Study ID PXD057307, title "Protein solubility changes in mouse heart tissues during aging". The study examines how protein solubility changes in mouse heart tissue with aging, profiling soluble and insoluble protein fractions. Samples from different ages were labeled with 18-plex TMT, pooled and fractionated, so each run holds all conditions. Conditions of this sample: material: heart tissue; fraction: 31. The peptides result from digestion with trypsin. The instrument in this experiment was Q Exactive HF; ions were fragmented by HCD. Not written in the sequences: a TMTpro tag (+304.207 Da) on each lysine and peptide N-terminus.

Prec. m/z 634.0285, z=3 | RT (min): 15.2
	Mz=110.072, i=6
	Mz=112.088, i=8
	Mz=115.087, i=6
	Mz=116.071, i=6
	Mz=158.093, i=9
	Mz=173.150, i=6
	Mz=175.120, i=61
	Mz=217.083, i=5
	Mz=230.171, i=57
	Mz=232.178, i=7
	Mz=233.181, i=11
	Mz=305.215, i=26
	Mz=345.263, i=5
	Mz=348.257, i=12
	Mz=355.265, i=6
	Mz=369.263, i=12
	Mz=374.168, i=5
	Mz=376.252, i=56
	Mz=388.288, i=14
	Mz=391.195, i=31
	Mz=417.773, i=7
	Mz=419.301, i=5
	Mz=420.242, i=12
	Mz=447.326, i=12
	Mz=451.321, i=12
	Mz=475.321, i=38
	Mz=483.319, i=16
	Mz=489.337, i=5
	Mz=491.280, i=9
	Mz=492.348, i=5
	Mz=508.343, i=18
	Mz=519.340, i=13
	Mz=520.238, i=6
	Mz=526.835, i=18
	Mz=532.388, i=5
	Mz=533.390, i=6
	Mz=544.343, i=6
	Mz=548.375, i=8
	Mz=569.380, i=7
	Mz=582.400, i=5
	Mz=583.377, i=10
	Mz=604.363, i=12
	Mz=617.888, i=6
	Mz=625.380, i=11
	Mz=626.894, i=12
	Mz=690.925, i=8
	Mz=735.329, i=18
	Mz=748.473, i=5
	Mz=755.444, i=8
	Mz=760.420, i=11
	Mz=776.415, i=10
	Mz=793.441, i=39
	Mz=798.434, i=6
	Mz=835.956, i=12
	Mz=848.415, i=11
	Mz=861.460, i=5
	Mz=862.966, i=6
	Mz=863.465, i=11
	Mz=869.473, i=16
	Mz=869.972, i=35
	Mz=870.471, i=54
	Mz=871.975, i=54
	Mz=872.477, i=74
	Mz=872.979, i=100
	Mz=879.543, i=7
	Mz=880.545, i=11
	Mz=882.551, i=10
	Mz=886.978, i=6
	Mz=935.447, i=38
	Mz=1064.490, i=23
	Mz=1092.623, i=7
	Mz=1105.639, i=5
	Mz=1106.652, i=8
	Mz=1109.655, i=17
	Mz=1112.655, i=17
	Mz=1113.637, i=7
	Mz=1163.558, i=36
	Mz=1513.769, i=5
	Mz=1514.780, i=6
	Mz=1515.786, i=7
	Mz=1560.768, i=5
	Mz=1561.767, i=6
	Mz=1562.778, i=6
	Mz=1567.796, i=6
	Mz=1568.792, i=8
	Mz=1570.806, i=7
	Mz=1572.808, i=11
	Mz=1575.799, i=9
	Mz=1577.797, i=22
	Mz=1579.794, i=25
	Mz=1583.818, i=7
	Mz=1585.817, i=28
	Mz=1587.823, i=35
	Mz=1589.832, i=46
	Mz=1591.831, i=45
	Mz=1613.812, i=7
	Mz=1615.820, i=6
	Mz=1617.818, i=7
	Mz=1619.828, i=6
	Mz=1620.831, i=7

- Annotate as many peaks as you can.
  175.12 = y1, 935.45 = y8, 1163.56 = y10, 391.20 = y3, 305.22 = whole tag, 1064.49 = y9, 735.33 = y6, 526.84 = b4^2, 483.32 = b3^2, 369.26 = b1^2, 626.89 = b6^2, 848.42 = y7, 583.38 = b5^2, 158.09 = y1-NH3, 755.44 = b8^2, 112.09 = R-NH3 immonium, 690.93 = b7^2, 520.24 = y4, 617.89 = b6-H2O^2, 374.17 = y3-NH3

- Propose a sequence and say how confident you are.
  KVESLSQESER [0.99]

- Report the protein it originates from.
  Charged multivesicular body protein 7 (Chmp7, Q8R1T1), residues 254 to 264.

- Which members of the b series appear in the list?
  b1, b3, b4, b5, b6, b7 and b8.